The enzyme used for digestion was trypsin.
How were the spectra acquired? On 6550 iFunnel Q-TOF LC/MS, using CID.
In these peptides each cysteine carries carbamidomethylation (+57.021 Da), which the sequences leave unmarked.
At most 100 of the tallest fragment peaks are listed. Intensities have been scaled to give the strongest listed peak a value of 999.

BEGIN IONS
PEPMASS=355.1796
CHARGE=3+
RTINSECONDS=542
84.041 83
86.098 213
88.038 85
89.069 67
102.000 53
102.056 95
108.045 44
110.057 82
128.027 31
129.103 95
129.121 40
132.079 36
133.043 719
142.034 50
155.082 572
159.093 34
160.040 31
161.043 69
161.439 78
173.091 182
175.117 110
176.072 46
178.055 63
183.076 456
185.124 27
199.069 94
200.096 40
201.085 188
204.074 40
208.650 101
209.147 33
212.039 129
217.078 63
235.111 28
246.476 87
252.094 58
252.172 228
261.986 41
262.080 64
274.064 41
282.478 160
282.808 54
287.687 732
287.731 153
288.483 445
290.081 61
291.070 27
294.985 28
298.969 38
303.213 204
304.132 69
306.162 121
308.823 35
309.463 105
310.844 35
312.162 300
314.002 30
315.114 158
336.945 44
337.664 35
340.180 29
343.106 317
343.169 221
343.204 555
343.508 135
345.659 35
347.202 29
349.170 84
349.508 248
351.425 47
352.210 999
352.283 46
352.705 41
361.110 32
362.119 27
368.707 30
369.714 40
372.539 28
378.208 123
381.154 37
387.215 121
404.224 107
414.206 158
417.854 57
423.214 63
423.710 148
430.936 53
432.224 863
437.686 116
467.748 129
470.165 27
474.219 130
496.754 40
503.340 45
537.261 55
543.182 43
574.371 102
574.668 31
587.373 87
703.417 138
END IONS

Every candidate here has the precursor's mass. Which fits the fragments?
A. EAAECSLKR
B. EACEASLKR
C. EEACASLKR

B - EACEASLKR.

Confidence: 99%
Fragment annotation: imm. L/I 86.098, a1 102.056, imm. C(cam) 133.043, a2 173.091, y1 175.117, b2-H2O 183.076, b2 201.085, y3++ 208.650, y4++ 252.172, y5++ 287.687, y7+++ 288.483, internal CE 290.081, y2 303.213, y8+++ 312.162, b3-H2O 343.106, y6-H2O++ 343.204, precursor-H2O+++ 349.170, precursor-NH3+++ 349.508, y6++ 352.210, y7-H2O++ 423.214, y7-NH3++ 423.710, y7++ 432.224, y8++ 467.748, b5-H2O 543.182, y5 574.371, y6 703.417